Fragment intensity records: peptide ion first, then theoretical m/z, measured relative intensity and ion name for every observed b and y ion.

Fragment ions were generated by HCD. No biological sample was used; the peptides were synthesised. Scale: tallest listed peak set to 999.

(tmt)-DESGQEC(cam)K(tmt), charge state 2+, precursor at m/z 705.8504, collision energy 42
345.197	999	b(1)
376.276	529	y(1)
474.240	719	b(2)
536.306	779	y(2)
561.272	410	b(3)
618.293	340	b(4)
665.349	230	y(3)
746.352	549	b(5)
850.429	430	y(5)
875.394	569	b(6)
937.461	500	y(6)
1035.425	170	b(7)
1066.504	210	y(7)

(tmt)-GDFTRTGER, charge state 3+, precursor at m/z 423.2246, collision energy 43
175.119	639	y(1)
181.095	20	y(3)²⁺
287.192	90	b(1)
304.162	30	y(2)
309.670	40	y(5)²⁺
360.193	40	y(6)²⁺
361.183	220	y(3)
402.219	999	b(2)
403.722	50	b(5)²⁺
433.728	260	y(7)²⁺
462.231	360	y(4)
482.756	40	b(7)²⁺
491.241	20	y(8)²⁺
547.277	50	b(8)²⁺
549.287	210	b(3)
650.335	50	b(4)

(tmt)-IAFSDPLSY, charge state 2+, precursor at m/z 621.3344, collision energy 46
182.081	320	y(1)
269.113	110	y(2)
343.254	360	b(1)
414.291	509	b(2)
561.360	250	b(3)
648.392	140	b(4)
763.419	999	b(5)
860.472	30	b(6)

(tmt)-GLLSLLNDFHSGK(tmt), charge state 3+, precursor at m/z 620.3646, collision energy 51
287.192	380	b(1)
329.198	20	y(4)²⁺
376.276	130	y(1)
400.276	709	b(2)
433.297	340	y(2)
513.360	629	b(3)
520.329	679	y(3)
600.392	999	b(4)
657.388	80	y(4)
713.476	280	b(5)
804.457	20	y(5)
826.560	60	b(6)
940.603	20	b(7)
1055.630	60	b(8)

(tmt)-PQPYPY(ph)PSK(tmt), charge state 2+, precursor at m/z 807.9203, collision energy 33
376.276	260	y(1)
450.725	70	y(5)²⁺
455.282	999	b(2)
463.308	20	y(2)
552.334	30	b(3)
560.361	320	y(3)
580.783	30	y(7)²⁺
715.398	699	b(4)
803.390	30	y(4)
900.443	819	y(5)
1055.480	80	b(6)
1063.506	50	y(6)
1160.559	400	y(7)

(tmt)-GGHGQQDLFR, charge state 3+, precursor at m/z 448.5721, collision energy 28
175.119	301	y(1)
241.140	999	b(3)²⁺
269.650	396	b(4)²⁺
287.192	16	b(1)
322.187	270	y(2)
333.680	856	b(5)²⁺
339.682	32	y(5)²⁺
344.213	317	b(2)
397.709	270	b(6)²⁺
403.711	16	y(6)²⁺
432.222	48	y(7)²⁺
435.271	587	y(3)
455.222	793	b(7)²⁺
481.272	698	b(3)
500.752	32	y(8)²⁺
511.764	190	b(8)²⁺
538.294	365	b(4)
550.298	619	y(4)
585.299	48	b(9)²⁺
666.352	95	b(5)
678.357	777	y(5)
806.416	143	y(6)
863.437	285	y(7)

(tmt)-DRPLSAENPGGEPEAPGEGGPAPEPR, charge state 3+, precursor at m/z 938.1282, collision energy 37
175.119	80	y(1)
272.172	689	y(2)
345.197	90	b(1)
399.737	20	b(5)²⁺
401.214	10	y(3)
435.256	40	b(6)²⁺
498.267	190	y(4)
499.777	220	b(7)²⁺
501.298	90	b(2)
532.262	190	y(11)²⁺
556.799	390	b(8)²⁺
567.781	60	y(12)²⁺
569.304	30	y(5)
605.325	120	b(9)²⁺
633.836	270	b(10)²⁺
662.346	350	b(11)²⁺
666.357	150	y(6)
680.828	40	y(14)²⁺
711.435	20	b(4)
723.378	120	y(7)
726.868	589	b(12)²⁺
775.394	90	b(13)²⁺
780.400	390	y(8)
798.467	20	b(5)
839.915	260	b(14)²⁺
850.897	20	y(18)²⁺
869.504	40	b(6)
875.434	70	b(15)²⁺
909.442	80	y(9)
952.471	10	b(17)²⁺
966.464	250	y(10)
998.547	180	b(7)
1016.992	10	b(18)²⁺
1045.503	30	b(19)²⁺
1063.517	999	y(11)
1074.014	10	b(20)²⁺
1112.590	390	b(8)
1134.554	260	y(12)
1234.594	20	y(25)²⁺
1263.596	90	y(13)
1266.664	50	b(10)
1323.685	80	b(11)
1360.649	470	y(14)
1452.728	210	b(12)
1489.692	10	y(15)
1546.713	40	y(16)
1603.735	30	y(17)
1678.823	30	b(14)
1700.787	30	y(18)
1749.860	20	b(15)

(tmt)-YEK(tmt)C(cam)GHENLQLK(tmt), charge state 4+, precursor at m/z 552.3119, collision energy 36
376.276	500	y(1)
393.234	10	b(1)
411.887	270	b(6)³⁺
440.271	50	b(3)²⁺
454.901	450	b(7)³⁺
489.360	749	y(2)
492.915	999	b(8)³⁺
520.286	110	b(4)²⁺
522.276	30	b(2)
530.610	290	b(9)³⁺
548.797	529	b(5)²⁺
573.296	70	b(10)³⁺
617.326	380	b(6)²⁺
617.418	320	y(3)
681.847	170	b(7)²⁺
730.502	110	y(4)
738.869	290	b(8)²⁺
795.411	80	b(9)²⁺
844.545	60	y(5)
859.440	20	b(10)²⁺
973.588	10	y(6)

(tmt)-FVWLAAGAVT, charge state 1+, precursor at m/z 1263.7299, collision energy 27
377.239	40	b(1)
476.307	150	b(2)
662.386	240	b(3)
775.470	420	b(4)
788.430	20	y(8)
846.508	529	b(5)
917.545	509	b(6)
974.566	280	b(7)
1045.603	709	b(8)
1144.672	999	b(9)

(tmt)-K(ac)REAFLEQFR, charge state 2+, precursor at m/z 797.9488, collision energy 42
175.119	999	y(1)
322.187	260	y(2)
400.276	370	b(1)
450.246	460	y(3)
452.266	160	b(5)²⁺
508.808	120	b(6)²⁺
556.377	110	b(2)
573.329	210	b(7)²⁺
579.289	60	y(4)
637.359	130	b(8)²⁺
685.419	80	b(3)
692.373	80	y(5)
710.893	60	b(9)²⁺
903.525	80	b(5)
910.478	290	y(7)
1016.609	70	b(6)
1039.521	140	y(8)
1145.652	150	b(7)
1420.779	140	b(9)

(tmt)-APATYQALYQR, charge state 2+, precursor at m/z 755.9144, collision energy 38
175.119	350	y(1)
301.207	999	b(1)
303.178	80	y(2)
398.260	40	b(2)
466.241	80	y(3)
469.297	110	b(3)
570.345	280	b(4)
579.325	60	y(4)
605.814	30	y(10)²⁺
650.362	120	y(5)
733.408	150	b(5)
778.421	80	y(6)
861.467	180	b(6)
932.504	250	b(7)
941.484	110	y(7)
1042.532	100	y(8)
1045.588	110	b(8)
1113.569	120	y(9)
1208.651	30	b(9)
1210.621	939	y(10)